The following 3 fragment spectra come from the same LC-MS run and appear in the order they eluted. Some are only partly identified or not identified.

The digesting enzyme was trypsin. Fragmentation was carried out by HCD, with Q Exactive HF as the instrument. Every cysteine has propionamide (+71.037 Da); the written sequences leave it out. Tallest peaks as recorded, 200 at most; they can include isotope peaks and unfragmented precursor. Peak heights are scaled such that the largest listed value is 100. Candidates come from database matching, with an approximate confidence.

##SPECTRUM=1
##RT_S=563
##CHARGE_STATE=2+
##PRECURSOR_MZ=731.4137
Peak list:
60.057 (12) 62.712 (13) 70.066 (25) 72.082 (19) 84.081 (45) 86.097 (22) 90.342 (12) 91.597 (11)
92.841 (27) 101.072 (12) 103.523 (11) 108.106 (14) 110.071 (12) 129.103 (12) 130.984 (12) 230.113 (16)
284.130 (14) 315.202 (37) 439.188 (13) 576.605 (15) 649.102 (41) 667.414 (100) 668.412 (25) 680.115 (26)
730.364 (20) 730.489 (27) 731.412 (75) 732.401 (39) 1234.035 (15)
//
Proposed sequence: no peptide assigned

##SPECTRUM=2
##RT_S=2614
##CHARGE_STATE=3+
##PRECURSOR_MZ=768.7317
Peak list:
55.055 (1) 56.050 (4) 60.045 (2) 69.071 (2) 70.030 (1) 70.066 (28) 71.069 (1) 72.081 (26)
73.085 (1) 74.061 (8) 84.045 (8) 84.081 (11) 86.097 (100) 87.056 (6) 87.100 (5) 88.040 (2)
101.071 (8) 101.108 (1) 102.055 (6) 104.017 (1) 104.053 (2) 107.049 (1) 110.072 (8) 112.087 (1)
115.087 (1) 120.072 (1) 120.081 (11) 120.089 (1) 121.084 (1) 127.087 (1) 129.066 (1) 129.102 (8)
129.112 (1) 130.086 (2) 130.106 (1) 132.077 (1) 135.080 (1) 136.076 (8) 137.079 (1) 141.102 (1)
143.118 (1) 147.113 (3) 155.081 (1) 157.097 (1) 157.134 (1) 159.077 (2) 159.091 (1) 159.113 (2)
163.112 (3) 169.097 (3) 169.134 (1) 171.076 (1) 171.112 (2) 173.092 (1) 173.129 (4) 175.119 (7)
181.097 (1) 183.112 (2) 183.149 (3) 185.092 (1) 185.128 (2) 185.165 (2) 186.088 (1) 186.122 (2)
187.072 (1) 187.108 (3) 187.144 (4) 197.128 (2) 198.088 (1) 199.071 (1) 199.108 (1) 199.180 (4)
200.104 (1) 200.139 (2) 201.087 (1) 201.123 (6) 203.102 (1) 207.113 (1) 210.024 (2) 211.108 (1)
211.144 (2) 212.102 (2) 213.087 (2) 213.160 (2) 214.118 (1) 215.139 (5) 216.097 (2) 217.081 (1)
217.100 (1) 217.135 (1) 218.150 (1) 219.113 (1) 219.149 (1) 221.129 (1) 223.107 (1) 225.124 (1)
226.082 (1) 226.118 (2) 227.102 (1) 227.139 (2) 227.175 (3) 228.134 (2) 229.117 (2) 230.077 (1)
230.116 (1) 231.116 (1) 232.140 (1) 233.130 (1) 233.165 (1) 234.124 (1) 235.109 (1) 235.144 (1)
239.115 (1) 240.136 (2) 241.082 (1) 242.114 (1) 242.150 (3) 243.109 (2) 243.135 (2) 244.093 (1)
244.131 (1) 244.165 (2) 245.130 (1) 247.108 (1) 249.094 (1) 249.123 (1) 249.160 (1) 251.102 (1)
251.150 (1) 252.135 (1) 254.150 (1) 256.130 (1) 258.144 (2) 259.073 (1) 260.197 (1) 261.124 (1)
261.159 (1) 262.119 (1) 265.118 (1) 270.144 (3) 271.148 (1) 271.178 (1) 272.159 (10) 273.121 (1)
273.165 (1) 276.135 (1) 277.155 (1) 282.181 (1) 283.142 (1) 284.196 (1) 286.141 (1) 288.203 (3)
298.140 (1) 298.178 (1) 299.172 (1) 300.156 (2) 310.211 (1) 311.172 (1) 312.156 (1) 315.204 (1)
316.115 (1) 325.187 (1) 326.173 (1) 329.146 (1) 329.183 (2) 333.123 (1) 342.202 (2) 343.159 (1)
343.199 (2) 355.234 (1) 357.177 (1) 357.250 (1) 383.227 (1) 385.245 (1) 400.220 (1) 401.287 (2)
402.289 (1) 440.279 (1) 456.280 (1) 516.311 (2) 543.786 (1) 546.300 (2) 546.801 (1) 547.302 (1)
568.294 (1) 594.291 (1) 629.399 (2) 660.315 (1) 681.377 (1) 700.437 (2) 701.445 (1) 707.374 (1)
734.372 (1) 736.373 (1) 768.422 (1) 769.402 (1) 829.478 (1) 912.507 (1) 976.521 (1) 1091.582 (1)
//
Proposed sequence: TGLIAGSGGASTLNQM[Oxidation]EALDILR, probability 99%
Backbone bonds with an ion: 12 of 22
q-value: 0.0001
Residues whose order the peaks leave open: T1-G2, G6-Q15
Peak assignments: 60.045 -> immonium S, 74.061 -> a1, 84.045 -> immonium E-18, 86.097 -> immonium L/I, 87.056 -> immonium N, 87.100 -> immonium L/I+i, 88.040 -> immonium D, 101.071 -> immonium Q, 102.055 -> immonium E, 104.053 -> immonium M, 112.087 -> immonium R-17, 159.077 -> b2, 175.119 -> y1, 186.088 -> internal-GGA, 198.088 -> internal-AGS-18, 216.097 -> internal-AGS, 242.150 -> internal-IAG, 244.165 -> a3, 254.150 -> b3-18, 271.178 -> y2-17, 272.159 -> b3, 273.121 -> internal-AGSG, 273.165 -> b3+i, 284.196 -> internal-GLI, 288.203 -> y2, 300.156 -> internal-ALD, 311.172 -> internal-TLN-18, 315.204 -> y5^2, 329.183 -> internal-TLN, 342.202 -> internal-LDI, 355.234 -> internal-GLIA, 357.250 -> a4, 385.245 -> b4, 401.287 -> y3, 402.289 -> y3+i, 456.280 -> b5, 516.311 -> y4, 543.786 -> y9-18^2, 629.399 -> y5, 700.437 -> y6, 701.445 -> y6+i, 829.478 -> y7, 976.521 -> y8

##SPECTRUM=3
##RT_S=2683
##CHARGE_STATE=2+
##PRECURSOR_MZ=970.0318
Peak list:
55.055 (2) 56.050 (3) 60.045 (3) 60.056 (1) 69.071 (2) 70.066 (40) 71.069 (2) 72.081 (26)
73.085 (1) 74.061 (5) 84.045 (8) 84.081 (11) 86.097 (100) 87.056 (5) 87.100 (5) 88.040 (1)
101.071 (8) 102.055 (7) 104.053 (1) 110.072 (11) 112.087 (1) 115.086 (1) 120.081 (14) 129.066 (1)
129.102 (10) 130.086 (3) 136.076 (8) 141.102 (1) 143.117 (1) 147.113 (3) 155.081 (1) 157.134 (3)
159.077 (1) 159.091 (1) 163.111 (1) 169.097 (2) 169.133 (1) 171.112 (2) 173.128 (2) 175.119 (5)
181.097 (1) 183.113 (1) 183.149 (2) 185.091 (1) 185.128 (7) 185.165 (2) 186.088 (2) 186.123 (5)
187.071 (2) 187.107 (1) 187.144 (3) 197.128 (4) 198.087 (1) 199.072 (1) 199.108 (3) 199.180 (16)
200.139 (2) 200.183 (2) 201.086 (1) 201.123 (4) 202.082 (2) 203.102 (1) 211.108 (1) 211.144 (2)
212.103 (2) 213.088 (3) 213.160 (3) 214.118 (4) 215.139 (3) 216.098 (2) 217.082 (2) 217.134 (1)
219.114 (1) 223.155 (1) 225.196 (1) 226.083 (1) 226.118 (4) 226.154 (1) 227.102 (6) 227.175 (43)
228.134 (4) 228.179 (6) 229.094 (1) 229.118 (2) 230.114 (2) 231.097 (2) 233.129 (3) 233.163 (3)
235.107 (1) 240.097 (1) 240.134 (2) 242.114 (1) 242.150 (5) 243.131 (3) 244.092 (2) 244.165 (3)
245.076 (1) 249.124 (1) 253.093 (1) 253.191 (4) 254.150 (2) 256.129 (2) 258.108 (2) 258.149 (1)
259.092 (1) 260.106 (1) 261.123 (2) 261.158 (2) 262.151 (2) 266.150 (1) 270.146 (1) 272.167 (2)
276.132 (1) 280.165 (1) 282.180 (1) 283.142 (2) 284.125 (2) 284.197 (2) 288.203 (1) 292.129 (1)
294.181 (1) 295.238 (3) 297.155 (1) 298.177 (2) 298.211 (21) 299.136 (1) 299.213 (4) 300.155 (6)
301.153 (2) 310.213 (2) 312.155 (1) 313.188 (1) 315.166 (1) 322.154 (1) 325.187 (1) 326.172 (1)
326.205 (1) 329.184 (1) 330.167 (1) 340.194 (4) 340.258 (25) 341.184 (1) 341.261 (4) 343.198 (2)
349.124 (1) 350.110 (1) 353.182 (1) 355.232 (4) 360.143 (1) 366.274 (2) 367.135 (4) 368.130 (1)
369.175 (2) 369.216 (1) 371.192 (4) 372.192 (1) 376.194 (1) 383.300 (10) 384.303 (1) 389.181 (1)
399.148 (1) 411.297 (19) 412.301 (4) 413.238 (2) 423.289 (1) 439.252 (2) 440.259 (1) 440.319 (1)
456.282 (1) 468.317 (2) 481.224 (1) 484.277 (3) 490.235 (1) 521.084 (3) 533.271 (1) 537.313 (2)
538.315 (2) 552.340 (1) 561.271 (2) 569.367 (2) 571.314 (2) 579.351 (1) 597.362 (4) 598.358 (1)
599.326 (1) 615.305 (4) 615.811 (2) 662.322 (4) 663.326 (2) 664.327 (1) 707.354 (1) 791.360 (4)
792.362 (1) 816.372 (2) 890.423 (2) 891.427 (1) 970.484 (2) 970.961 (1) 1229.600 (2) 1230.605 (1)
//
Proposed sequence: LLLAIGEPELVETANNSR, probability 99%
Backbone bonds with an ion: 12 of 17
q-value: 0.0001
Residues whose order the peaks leave open: I5-E7, P8-L10
Peak assignments: 60.045 -> immonium S, 70.066 -> immonium P, 71.069 -> immonium P+i, 72.081 -> immonium V, 73.085 -> immonium V+i, 74.061 -> immonium T, 84.045 -> immonium E-18, 86.097 -> immonium L/I, 87.056 -> immonium N, 87.100 -> immonium L/I+i, 102.055 -> immonium E, 112.087 -> immonium R-17, 143.117 -> internal-IG-28, 157.134 -> internal-LA-28, 159.077 -> internal-GE-28, 171.112 -> internal-IG, 175.119 -> y1, 185.128 -> internal-LA, 185.165 -> internal-LV-28, 186.088 -> internal-AN, 187.071 -> internal-GE, 199.108 -> internal-EP-28, 199.180 -> a2, 200.183 -> a2+i, 201.123 -> internal-VE-28, 202.082 -> internal-NS, 203.102 -> internal-ET-28, 211.108 -> internal-VE-18, 213.088 -> internal-ET-18, 213.160 -> internal-LV, 215.139 -> internal-EL-28, 227.102 -> internal-EP, 227.175 -> b2, 228.179 -> b2+i, 229.094 -> internal-NN, 229.118 -> internal-VE, 231.097 -> internal-ET, 242.150 -> internal-AIG, 243.131 -> internal-EL, 262.151 -> y2, 284.125 -> internal-GEP, 298.211 -> internal-LLA, 299.213 -> internal-LLA+i, 300.155 -> internal-IGE, 312.155 -> internal-VET-18, 330.167 -> internal-VET, 340.258 -> b3, 341.261 -> b3+i, 355.232 -> internal-LAIG, 371.192 -> internal-AIGE, 372.192 -> internal-AIGE+i, 376.194 -> y3, 383.300 -> a4, 384.303 -> a4+i, 411.297 -> b4, 412.301 -> b4+i, 439.252 -> internal-PELV, 440.259 -> internal-PELV+i, 490.235 -> y4, 561.271 -> y5, 615.305 -> y11^2, 615.811 -> y11^2+i, 662.322 -> y6, 663.326 -> y6+i, 664.327 -> y6+2i, 791.360 -> y7, 792.362 -> y7+i, 890.423 -> y8, 891.427 -> y8+i, 1229.600 -> y11, 1230.605 -> y11+i